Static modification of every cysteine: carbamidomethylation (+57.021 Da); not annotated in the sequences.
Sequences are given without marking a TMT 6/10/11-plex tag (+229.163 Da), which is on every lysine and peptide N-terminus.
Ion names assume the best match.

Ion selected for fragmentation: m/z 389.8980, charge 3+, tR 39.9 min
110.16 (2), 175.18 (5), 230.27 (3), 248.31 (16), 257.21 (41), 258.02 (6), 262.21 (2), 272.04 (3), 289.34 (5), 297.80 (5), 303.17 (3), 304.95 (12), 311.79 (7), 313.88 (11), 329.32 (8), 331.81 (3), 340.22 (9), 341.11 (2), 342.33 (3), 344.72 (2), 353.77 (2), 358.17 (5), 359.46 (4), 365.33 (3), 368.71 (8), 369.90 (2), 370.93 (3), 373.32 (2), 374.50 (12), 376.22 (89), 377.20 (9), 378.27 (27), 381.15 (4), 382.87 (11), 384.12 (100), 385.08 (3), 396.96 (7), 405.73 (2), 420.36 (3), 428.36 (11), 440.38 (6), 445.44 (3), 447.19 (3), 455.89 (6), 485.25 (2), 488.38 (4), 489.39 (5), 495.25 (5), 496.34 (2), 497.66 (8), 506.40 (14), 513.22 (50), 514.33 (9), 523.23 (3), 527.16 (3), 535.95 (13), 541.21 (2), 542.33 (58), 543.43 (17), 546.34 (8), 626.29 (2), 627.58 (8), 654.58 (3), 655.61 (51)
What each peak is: 384.12: prec-H2O³⁺, 376.22: y3, 542.33: b3, 655.61: b4, 513.22: y4, 257.21: y4²⁺, 543.43: b3 iso1, 248.31: y4-H2O²⁺, 313.88: y5²⁺, 428.36: b2, 514.33: y4 iso1, 377.20: y3 iso1, 497.66: b7²⁺, 329.32: b1, 440.38: b6²⁺, 289.34: y2, 358.17: y3-H2O, 175.18: y1, 420.36: y7²⁺, 626.29: y5
Ranking:
* VVNIHSNR 99%
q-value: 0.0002
From protein: peptidylprolyl isomerase (PAPYR_3419, A0ABQ8UMI2)
Taxon: Paratrimastix pyriformis
Precursor neutral mass: 1166.672 Da
Residues whose order the peaks leave open: none

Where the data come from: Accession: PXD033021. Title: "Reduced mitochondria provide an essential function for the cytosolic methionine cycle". Organism: Paratrimastix pyriformis. The sample: material: cells; tmt channels: differential centrifugation subcellular fractions (LOPIT). Digestion: trypsin. Fragmentation: CID; instrument: Orbitrap Fusion. Fragment tolerance: 0.5 m/z.